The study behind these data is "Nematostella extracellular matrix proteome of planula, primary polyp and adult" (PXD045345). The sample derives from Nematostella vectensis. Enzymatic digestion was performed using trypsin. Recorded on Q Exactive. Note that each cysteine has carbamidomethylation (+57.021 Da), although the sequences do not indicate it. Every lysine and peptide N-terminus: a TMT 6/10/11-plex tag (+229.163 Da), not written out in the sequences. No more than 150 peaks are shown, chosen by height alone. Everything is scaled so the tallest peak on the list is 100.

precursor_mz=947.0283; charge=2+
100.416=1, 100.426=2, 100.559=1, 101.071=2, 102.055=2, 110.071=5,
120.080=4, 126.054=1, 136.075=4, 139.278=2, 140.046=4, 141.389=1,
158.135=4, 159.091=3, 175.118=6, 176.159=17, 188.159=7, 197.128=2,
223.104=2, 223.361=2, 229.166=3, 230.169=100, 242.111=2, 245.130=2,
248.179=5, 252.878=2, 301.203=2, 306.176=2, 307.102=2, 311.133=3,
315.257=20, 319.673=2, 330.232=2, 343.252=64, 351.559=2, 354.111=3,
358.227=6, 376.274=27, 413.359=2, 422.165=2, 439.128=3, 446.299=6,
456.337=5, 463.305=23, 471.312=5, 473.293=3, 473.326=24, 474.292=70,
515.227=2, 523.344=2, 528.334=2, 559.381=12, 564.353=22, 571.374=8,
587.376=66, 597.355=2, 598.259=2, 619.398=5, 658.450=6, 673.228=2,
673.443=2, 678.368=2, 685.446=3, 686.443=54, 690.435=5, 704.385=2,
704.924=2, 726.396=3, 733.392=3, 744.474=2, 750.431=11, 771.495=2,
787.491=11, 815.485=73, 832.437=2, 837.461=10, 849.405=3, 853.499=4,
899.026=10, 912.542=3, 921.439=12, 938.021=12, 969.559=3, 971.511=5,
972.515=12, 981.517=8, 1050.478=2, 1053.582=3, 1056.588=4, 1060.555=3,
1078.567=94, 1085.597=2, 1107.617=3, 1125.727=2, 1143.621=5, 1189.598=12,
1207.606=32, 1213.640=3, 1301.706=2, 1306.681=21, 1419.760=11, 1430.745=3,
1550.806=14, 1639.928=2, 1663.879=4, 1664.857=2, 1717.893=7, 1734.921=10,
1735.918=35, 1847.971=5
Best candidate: LMLVEPGSSWTSK
Confidence in the match: 99%
Could also be: none found
Calculated monoisotopic mass: 1892.0483 Da; Error: -3.3 ppm; Matched intensity: 72%; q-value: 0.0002; From protein: CIDE-N domain-containing protein (NEMVEDRAFT_v1g129698, A7SSA1); Taxon: Nematostella vectensis
Labelled peaks: 102.055 immonium E | 159.091 immonium W | 230.169 intact tag | 242.111 internal-PGS | 245.130 internal-ML | 315.257 a1 | 343.252 b1 | 376.274 y1 | 446.299 a2 | 463.305 y2 | 474.292 b2 | 559.381 a3 | 564.353 y3 | 587.376 b3 | 658.450 a4 | 686.443 b4 | 750.431 y4 | 787.491 a5 | 815.485 b5 | 837.461 y5 | 912.542 b6 | 938.021 p-H2O++ | 969.559 b7 | 981.517 y7 | 1056.588 b8 | 1060.555 y8-H2O | 1078.567 y8 | 1143.621 b9 | 1189.598 y9-H2O | 1207.606 y9 | 1306.681 y10 | 1419.760 y11 | 1430.745 b11 | 1550.806 y12